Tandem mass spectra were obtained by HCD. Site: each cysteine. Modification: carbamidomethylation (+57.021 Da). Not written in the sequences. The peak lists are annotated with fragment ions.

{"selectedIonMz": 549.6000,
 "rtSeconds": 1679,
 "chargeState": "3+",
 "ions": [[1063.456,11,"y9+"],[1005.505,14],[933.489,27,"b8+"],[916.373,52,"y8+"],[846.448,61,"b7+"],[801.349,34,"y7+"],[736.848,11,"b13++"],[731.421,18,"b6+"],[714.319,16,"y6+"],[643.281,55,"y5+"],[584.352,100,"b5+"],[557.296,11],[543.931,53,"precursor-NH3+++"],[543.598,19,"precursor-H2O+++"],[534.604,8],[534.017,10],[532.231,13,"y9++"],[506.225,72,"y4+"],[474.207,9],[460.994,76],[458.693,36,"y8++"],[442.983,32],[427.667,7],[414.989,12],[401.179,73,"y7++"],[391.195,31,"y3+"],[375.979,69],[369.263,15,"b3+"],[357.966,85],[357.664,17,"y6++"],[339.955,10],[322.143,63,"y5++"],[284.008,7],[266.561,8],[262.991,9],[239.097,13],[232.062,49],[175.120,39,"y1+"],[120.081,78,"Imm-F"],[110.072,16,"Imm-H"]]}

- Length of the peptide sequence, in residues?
  Residues: 14.

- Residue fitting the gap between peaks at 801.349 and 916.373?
  Peak-to-peak difference 115.024; matches asparagine (N) with deamidation, residue mass 115.027.

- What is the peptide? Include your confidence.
  RVITNFN[Deamidated]SAHDTDR (0.90)

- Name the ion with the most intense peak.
  You are looking at b5+ at m/z 584.352, which corresponds to the first 5 residues (RVITN), charge 1+.

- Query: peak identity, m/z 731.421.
  The peak at m/z 731.421 is b6+: the first 6 residues (RVITNF), charge 1+.